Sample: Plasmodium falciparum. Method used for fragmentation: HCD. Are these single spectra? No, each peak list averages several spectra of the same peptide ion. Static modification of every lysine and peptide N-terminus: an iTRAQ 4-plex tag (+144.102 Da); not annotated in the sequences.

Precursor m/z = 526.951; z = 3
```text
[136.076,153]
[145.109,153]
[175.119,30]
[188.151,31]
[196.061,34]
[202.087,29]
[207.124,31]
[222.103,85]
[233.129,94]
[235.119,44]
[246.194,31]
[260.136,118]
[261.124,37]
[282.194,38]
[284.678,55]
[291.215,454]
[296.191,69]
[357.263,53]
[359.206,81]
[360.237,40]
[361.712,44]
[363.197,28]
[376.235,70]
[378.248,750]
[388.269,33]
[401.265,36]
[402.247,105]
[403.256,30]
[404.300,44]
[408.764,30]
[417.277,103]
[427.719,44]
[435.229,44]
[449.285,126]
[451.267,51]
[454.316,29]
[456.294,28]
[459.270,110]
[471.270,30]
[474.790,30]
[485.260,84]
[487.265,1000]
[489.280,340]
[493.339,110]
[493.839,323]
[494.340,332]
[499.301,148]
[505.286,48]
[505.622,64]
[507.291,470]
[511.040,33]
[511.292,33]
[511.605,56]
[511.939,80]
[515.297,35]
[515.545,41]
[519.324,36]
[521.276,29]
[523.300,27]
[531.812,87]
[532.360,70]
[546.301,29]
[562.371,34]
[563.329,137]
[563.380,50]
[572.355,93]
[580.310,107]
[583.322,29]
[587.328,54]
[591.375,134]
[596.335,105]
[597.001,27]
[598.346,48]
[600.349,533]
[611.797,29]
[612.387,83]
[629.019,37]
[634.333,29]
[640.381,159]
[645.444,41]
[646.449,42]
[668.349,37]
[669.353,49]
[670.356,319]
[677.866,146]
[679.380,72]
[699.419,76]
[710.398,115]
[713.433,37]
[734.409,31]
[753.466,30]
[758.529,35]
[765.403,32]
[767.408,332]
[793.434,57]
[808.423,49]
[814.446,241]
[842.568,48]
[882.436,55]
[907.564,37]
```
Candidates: {"VLPHMM[Oxidation]FNASK": "good", "VLPHM[Oxidation]MFNASK": "speculative"}
Localization is not certain.
Intensity explained: 23%
Bond coverage: 9 of 10
Fragment assignments (first sequence): y1 291.215, y2 378.248, y3 449.285, y4 563.329, y5 710.398, y9 2+ 611.797, b2 357.263, b3 454.316, b4 591.375, b4 2+ 296.191, b5 2+ 361.712, b6 2+ 435.229, y2-H2O 360.237, y4-NH3 546.301, y6-CH4SO 793.434, a4 563.380, precursor-CH4SO 3+ 505.622, precursor-NH3 3+ 521.276, cleaved tag 145.109